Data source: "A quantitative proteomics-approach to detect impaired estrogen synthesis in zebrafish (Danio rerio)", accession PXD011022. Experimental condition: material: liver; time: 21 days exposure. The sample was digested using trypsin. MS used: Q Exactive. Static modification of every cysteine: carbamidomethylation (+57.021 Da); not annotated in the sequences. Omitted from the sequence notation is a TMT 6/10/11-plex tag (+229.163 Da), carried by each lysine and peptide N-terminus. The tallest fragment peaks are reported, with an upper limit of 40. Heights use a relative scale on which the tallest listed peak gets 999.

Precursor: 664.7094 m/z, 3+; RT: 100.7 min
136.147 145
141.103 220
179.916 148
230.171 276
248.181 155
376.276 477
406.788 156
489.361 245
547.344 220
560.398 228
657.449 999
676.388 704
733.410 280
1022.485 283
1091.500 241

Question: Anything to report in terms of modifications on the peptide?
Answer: The answer is no.

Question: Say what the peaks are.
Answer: [(230.171, "whole tag"), (376.276, "y1"), (489.361, "y2"), (547.344, "b3"), (560.398, "y3"), (657.449, "y4"), (676.388, "b4"), (733.410, "b5"), (1022.485, "b7"), (1091.500, "b8-H2O")]

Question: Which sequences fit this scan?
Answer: FGLEGCESLIPALK
Reliability: 0.99

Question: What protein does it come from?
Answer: 2-oxoglutarate dehydrogenase complex component E1 (ogdha, A0A8M2BJT5), residues 310 to 323; number of other genes with the same peptide: 1.

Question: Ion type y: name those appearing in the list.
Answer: y1, y2, y3 and y4.

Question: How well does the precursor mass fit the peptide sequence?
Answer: The deviation from the calculated m/z of 664.7129 is -5.2 ppm.

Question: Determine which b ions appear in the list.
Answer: b3, b4, b5 and b7.